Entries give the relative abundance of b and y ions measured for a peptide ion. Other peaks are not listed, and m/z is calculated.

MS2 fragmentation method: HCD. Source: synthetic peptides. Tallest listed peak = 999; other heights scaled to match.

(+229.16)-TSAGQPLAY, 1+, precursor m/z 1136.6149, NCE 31
253.118 : 10 [y2+]
331.218 : 70 [b1+]
418.250 : 90 [b2+]
463.255 : 80 [y4+]
489.287 : 120 [b3+]
546.308 : 240 [b4+]
674.367 : 999 [b5+]
771.420 : 90 [b6+]
884.504 : 300 [b7+]
955.541 : 220 [b8+]

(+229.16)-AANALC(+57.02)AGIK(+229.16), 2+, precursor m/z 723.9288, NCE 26
301.207 : 300 [b1+]
372.244 : 230 [b2+]
376.276 : 999 [y1+]
486.287 : 220 [b3+]
489.360 : 170 [y2+]
546.381 : 290 [y3+]
557.324 : 330 [b4+]
617.418 : 280 [y4+]
670.409 : 490 [b5+]
777.449 : 829 [y5+]
830.439 : 280 [b6+]
890.533 : 250 [y6+]
901.476 : 390 [b7+]
1071.582 : 290 [b9+]
1075.613 : 260 [y8+]
1146.650 : 250 [y9+]

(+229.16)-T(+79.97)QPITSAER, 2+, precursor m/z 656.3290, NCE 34
175.119 : 909 [y1+]
304.162 : 60 [y2+]
375.199 : 120 [y3+]
387.211 : 40 [y7++]
411.184 : 679 [b1+]
462.231 : 130 [y4+]
539.243 : 250 [b2+]
563.278 : 180 [y5+]
676.362 : 40 [y6+]
749.380 : 110 [b4+]
773.415 : 999 [y7+]
850.427 : 30 [b5+]
901.474 : 579 [y8+]
1008.496 : 40 [b7+]
1137.539 : 70 [b8+]

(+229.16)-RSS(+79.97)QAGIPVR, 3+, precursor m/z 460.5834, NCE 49
175.119 : 999 [y1+]
186.124 : 50 [y3++]
193.639 : 270 [b1++]
274.187 : 90 [y2+]
306.695 : 50 [y6++]
371.240 : 410 [y3+]
386.271 : 40 [b1+]
448.713 : 40 [b6++]
541.346 : 130 [y5+]
612.383 : 100 [y6+]
740.441 : 40 [y7+]

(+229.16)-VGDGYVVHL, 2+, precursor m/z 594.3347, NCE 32
269.161 : 999 [y2+]
329.239 : 40 [b1+]
368.229 : 130 [y3+]
386.260 : 10 [b2+]
467.298 : 10 [y4+]
501.287 : 160 [b3+]
528.787 : 260 [b8++]
558.308 : 70 [b4+]
687.382 : 20 [y6+]
721.372 : 360 [b5+]
820.440 : 669 [b6+]
859.431 : 10 [y8+]
919.509 : 779 [b7+]

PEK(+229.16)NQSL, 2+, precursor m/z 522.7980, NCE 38
132.102 : 155 [y1+]
219.134 : 225 [y2+]
227.103 : 549 [b2+]
347.193 : 56 [y3+]
349.705 : 999 [b4++]
413.735 : 971 [b5++]
457.251 : 436 [b6++]
584.361 : 605 [b3+]
698.403 : 464 [b4+]
818.493 : 492 [y5+]
826.462 : 113 [b5+]
913.494 : 42 [b6+]
947.536 : 324 [y6+]

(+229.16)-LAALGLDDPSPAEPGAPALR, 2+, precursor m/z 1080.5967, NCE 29
175.119 : 50 [y1+]
343.254 : 120 [b1+]
414.291 : 130 [b2+]
456.293 : 60 [y4+]
485.328 : 210 [b3+]
598.413 : 190 [b4+]
655.434 : 90 [b5+]
681.404 : 350 [y7+]
768.518 : 90 [b6+]
810.447 : 20 [y8+]
883.545 : 220 [b7+]
978.537 : 80 [y10+]
998.572 : 749 [b8+]
1065.569 : 20 [y11+]
1162.621 : 999 [y12+]
1182.657 : 60 [b10+]
1277.648 : 170 [y13+]
1350.747 : 20 [b12+]
1392.675 : 60 [y14+]
1479.789 : 140 [b13+]
1505.759 : 40 [y15+]
1562.781 : 160 [y16+]
1675.865 : 60 [y17+]
1704.901 : 30 [b16+]
1746.902 : 50 [y18+]
1817.939 : 60 [y19+]
1986.074 : 10 [b19+]

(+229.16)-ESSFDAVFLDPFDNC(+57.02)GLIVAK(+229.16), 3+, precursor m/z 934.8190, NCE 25
376.276 : 410 [y1+]
447.313 : 809 [y2+]
546.381 : 999 [y3+]
659.465 : 739 [y4+]
680.345 : 30 [b4+]
731.900 : 559 [y11++]
772.549 : 90 [y5+]
789.413 : 60 [y12++]
795.372 : 170 [b5+]
829.571 : 310 [y6+]
866.409 : 380 [b6+]
965.478 : 959 [b7+]
989.602 : 100 [y7+]
1103.644 : 100 [y8+]
1112.546 : 300 [b8+]
1218.671 : 70 [y9+]
1225.630 : 400 [b9+]
1340.657 : 849 [b10+]
1365.740 : 40 [y10+]
1462.793 : 250 [y11+]
1577.819 : 120 [y12+]
1584.778 : 40 [b12+]
1699.805 : 40 [b13+]

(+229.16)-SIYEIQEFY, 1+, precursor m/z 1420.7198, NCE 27
317.202 : 50 [b1+]
430.286 : 160 [b2+]
586.251 : 10 [y4+]
593.350 : 180 [b3+]
722.392 : 709 [b4+]
835.476 : 779 [b5+]
963.535 : 599 [b6+]
1092.578 : 999 [b7+]
1239.646 : 679 [b8+]

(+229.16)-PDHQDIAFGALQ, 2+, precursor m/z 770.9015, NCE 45
147.076 : 586 [y1+]
260.160 : 207 [y2+]
442.250 : 999 [b2+]
468.243 : 276 [b6++]
503.761 : 172 [b7++]
579.309 : 586 [b3+]
707.367 : 103 [b4+]
822.394 : 654 [b5+]
935.478 : 69 [b6+]
1006.516 : 69 [b7+]

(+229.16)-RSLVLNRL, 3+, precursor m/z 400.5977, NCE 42
132.102 : 90 [y1+]
193.639 : 470 [b1++]
237.155 : 220 [b2++]
288.203 : 90 [y2+]
293.697 : 190 [b3++]
343.232 : 270 [b4++]
386.271 : 100 [b1+]
399.774 : 140 [b5++]
402.246 : 999 [y3+]
456.795 : 190 [b6++]
515.330 : 460 [y4+]
586.387 : 100 [b3+]
614.398 : 250 [y5+]
685.456 : 150 [b4+]
727.482 : 40 [y6+]
814.515 : 50 [y7+]

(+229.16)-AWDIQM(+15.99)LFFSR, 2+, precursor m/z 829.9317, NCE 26
301.207 : 428 [b1+]
602.314 : 999 [b3+]
1057.550 : 428 [y8+]
1358.656 : 143 [y10+]

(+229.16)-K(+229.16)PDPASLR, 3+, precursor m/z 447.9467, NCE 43
175.119 : 360 [y1+]
272.166 : 70 [y5++]
288.203 : 30 [y2+]
294.218 : 110 [b1++]
342.744 : 10 [b2++]
375.235 : 40 [y3+]
400.258 : 689 [b3++]
446.272 : 30 [y4+]
448.784 : 50 [b4++]
484.302 : 80 [b5++]
527.818 : 20 [b6++]
543.325 : 999 [y5+]
587.428 : 40 [b1+]
755.405 : 40 [y7+]
799.508 : 10 [b3+]

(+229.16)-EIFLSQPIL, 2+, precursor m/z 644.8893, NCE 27
245.186 : 40 [y2+]
342.239 : 679 [y3+]
470.297 : 20 [y4+]
472.297 : 40 [b2+]
619.365 : 150 [b3+]
732.449 : 220 [b4+]
819.481 : 130 [b5+]
947.540 : 999 [b6+]